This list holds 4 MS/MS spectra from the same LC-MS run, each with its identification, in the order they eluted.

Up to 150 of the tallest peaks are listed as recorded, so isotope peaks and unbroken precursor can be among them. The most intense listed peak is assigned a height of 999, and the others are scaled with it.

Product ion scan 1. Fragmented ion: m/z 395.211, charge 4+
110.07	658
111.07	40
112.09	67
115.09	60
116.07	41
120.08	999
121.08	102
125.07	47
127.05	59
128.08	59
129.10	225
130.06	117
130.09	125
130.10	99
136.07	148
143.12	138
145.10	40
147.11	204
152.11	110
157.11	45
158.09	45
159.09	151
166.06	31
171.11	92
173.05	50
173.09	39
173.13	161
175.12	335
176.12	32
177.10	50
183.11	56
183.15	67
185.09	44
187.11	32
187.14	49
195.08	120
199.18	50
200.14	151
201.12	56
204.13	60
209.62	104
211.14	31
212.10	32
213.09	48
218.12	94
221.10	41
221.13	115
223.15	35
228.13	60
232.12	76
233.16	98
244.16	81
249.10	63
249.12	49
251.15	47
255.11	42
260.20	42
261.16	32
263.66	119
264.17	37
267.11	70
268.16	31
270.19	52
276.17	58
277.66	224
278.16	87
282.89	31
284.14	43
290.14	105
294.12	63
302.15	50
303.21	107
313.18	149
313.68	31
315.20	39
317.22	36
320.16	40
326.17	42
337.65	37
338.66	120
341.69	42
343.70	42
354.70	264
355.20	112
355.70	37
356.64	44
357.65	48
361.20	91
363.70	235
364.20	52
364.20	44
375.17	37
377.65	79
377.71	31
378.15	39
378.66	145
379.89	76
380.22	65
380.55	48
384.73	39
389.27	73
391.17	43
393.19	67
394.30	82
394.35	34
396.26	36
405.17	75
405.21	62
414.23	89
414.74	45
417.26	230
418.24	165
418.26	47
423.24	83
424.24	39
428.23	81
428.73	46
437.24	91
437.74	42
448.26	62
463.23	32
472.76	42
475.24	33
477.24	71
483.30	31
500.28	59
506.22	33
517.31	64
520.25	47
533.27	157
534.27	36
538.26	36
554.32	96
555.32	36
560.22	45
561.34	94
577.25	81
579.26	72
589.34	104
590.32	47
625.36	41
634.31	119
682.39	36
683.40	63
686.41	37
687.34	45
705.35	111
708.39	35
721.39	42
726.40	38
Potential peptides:
#1 RLFHATFATDDRK [99%]
Modified residues: none; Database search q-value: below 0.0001
Peaks accounted for: 110.07 -> Imm-H | 111.07 -> Imm-H+i | 112.09 -> Imm-R-NH3 | 120.08 -> Imm-F | 121.08 -> Imm-F+i | 129.10 -> y1-H2O | 130.09 -> y1-NH3 | 145.10 -> internal AT-CO | 147.11 -> y1 | 152.11 -> y2(2+) | 173.09 -> internal AT | 209.62 -> y3(2+) | 221.13 -> internal TF-CO | 233.16 -> internal LF-CO | 249.12 -> internal TF | 261.16 -> internal LF | 270.19 -> b2 | 277.66 -> b4(2+) | 278.16 -> b4(2+)+i | 303.21 -> y2 | 313.18 -> b5(2+) | 313.68 -> b5(2+)+i | 354.70 -> b6-H2O(2+) | 355.20 -> b6-H2O(2+)+i | 355.70 -> b6-H2O(2+)+2i | 363.70 -> b6(2+) | 364.20 -> b6(2+)+i | 389.27 -> a3 | 417.26 -> b3 | 418.24 -> y3 | 418.26 -> b3+i | 428.23 -> b7-H2O(2+) | 428.73 -> b7-H2O(2+)+i | 437.24 -> b7(2+) | 437.74 -> b7(2+)+i | 472.76 -> b8(2+) | 477.24 -> y8(2+) | 533.27 -> y4 | 534.27 -> y4+i | 554.32 -> b4 | 555.32 -> b4+i | 625.36 -> b5 | 634.31 -> y5 | 687.34 -> y6-H2O | 705.35 -> y6 | 708.39 -> b6-H2O | 726.40 -> b6

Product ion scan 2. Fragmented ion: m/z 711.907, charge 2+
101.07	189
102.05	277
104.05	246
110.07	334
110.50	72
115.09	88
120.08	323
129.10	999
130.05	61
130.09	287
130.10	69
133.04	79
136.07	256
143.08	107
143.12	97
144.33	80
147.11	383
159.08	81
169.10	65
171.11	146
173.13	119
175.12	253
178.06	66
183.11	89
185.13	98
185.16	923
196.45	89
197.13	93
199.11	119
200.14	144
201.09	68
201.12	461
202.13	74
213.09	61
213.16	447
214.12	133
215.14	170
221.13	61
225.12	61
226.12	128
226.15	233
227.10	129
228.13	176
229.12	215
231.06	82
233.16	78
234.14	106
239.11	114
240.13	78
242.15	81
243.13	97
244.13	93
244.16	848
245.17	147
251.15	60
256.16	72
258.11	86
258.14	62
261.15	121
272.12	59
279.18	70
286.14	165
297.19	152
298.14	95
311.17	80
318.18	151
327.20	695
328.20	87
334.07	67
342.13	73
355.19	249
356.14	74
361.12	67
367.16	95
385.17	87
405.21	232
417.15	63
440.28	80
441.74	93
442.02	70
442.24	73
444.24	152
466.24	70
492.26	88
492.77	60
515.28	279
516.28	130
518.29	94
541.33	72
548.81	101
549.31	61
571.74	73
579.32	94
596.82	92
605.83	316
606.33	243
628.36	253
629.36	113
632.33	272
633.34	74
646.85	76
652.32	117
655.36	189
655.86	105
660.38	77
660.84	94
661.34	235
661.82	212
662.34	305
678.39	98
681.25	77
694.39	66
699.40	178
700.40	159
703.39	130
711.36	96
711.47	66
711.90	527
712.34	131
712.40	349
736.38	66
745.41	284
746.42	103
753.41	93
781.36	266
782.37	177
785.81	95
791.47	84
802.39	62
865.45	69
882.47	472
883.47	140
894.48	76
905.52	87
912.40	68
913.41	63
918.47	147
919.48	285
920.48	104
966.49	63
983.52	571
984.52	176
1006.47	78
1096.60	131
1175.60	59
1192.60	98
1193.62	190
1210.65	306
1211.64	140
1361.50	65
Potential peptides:
#1 LVNLTHLNLSGNK [99%]
Modified residues: none; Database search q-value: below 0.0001
Peaks accounted for: 110.07 -> Imm-H | 129.10 -> y1-H2O | 130.09 -> y1-NH3 | 130.10 -> y1-H2O+i | 147.11 -> y1 | 185.16 -> a2 | 213.16 -> b2 | 240.13 -> internal LSG-H2O | 244.13 -> y2-NH3 | 258.14 -> internal LSG | 261.15 -> y2 | 318.18 -> y3 | 327.20 -> b3 | 328.20 -> b3+i | 405.21 -> y4 | 440.28 -> b4 | 441.74 -> y8(2+) | 442.24 -> y8(2+)+i | 466.24 -> internal NLTH | 492.26 -> y9(2+) | 492.77 -> y9(2+)+i | 518.29 -> y5 | 541.33 -> b5 | 548.81 -> y10(2+) | 549.31 -> y10(2+)+i | 596.82 -> y11-H2O(2+) | 605.83 -> y11(2+) | 606.33 -> y11(2+)+i | 632.33 -> y6 | 633.34 -> y6+i | 646.85 -> y12-NH3(2+) | 655.36 -> y12(2+) | 655.86 -> y12(2+)+i | 660.38 -> b6-H2O | 678.39 -> b6 | 703.39 -> precursor-NH3(2+) | 711.90 -> precursor(2+) | 712.40 -> precursor(2+)+i | 745.41 -> y7 | 746.42 -> y7+i | 791.47 -> b7 | 865.45 -> y8-NH3 | 882.47 -> y8 | 905.52 -> b8 | 966.49 -> y9-NH3 | 983.52 -> y9 | 984.52 -> y9+i | 1096.60 -> y10 | 1193.62 -> y11-NH3 | 1210.65 -> y11 | 1211.64 -> y11+i

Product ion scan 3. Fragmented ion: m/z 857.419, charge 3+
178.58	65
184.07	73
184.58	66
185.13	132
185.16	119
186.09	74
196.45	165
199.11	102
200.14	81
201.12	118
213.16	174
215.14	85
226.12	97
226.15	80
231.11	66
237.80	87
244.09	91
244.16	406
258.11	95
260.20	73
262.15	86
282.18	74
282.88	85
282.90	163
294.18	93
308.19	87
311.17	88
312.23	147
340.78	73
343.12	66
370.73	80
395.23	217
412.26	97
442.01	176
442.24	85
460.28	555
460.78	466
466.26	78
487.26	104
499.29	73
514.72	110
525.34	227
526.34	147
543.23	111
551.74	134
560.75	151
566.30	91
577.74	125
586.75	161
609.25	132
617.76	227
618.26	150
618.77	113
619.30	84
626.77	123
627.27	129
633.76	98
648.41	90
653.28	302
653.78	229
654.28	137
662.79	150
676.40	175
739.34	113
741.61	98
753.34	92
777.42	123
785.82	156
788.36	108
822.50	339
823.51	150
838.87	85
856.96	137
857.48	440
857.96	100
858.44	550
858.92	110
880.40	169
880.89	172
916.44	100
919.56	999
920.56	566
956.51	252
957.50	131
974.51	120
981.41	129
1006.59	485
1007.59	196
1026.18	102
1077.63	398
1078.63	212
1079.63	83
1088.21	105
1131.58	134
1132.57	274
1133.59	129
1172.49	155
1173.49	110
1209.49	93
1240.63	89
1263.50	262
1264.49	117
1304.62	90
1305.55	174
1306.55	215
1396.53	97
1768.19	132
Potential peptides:
#1 ALSGGGGSGSGGGGSGC(cam)MVASPPLSPALPK [90%]
Modified residues: carbamidomethylation on C17; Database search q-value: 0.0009
Peaks accounted for: 185.13 -> b2 | 226.15 -> y2-H2O | 244.16 -> y2 | 282.18 -> internal PAL | 308.19 -> internal PPL | 311.17 -> b4-H2O | 395.23 -> internal SPPL | 460.28 -> y9(2+) | 460.78 -> y9(2+)+i | 466.26 -> internal PLSPA | 525.34 -> y5 | 526.34 -> y5+i | 788.36 -> b11 | 822.50 -> y8 | 823.51 -> y8+i | 919.56 -> y9 | 920.56 -> y9+i | 1006.59 -> y10 | 1007.59 -> y10+i | 1077.63 -> y11 | 1078.63 -> y11+i | 1079.63 -> y11+2i | 1263.50 -> b17

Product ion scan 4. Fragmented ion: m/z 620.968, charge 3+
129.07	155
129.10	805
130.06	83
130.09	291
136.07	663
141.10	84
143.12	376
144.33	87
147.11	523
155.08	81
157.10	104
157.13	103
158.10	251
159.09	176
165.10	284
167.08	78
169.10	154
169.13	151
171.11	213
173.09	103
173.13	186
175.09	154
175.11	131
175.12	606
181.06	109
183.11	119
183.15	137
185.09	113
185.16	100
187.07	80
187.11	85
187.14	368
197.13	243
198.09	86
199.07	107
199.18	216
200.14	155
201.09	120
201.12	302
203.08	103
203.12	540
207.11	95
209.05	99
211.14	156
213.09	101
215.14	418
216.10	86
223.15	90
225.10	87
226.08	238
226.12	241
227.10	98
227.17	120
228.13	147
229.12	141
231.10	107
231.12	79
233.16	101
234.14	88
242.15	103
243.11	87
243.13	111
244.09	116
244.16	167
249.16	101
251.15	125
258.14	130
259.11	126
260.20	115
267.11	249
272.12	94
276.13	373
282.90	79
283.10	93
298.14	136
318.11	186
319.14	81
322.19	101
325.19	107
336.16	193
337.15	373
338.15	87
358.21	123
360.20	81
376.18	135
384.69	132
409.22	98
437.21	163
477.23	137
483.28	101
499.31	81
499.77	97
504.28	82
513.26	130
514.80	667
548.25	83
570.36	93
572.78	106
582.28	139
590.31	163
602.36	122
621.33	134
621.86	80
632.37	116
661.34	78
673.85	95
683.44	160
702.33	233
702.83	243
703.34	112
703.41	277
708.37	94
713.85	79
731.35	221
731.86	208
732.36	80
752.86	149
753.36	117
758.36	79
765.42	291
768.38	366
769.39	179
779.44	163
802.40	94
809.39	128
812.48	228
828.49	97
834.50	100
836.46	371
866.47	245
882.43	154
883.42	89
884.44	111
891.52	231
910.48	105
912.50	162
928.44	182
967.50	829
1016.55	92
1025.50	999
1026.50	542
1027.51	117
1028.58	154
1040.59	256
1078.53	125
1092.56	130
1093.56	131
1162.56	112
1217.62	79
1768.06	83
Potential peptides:
#1 ENGVDAIHPGYGFLSER [90%]
Modified residues: none; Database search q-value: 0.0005
Peaks accounted for: 136.07 -> Imm-Y | 175.12 -> y1 | 216.10 -> a2 | 226.08 -> b2-H2O | 244.09 -> b2 | 283.10 -> b3-H2O | 504.28 -> y4 | 513.26 -> y9(2+) | 572.78 -> y10-H2O(2+) | 673.85 -> y12(2+) | 708.37 -> y6 | 731.35 -> y13(2+) | 731.86 -> y13(2+)+i | 732.36 -> y13(2+)+2i | 809.39 -> y15(2+) | 928.44 -> y8 | 1025.50 -> y9 | 1026.50 -> y9+i | 1027.51 -> y9+2i | 1162.56 -> y10

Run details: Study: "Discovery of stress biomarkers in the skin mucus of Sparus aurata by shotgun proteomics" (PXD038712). Organism: Sparus aurata. Recorded for this sample: material: skin mucus; treatment: hypoxia. Digestion enzyme: trypsin. MS/MS acquired on Q Exactive.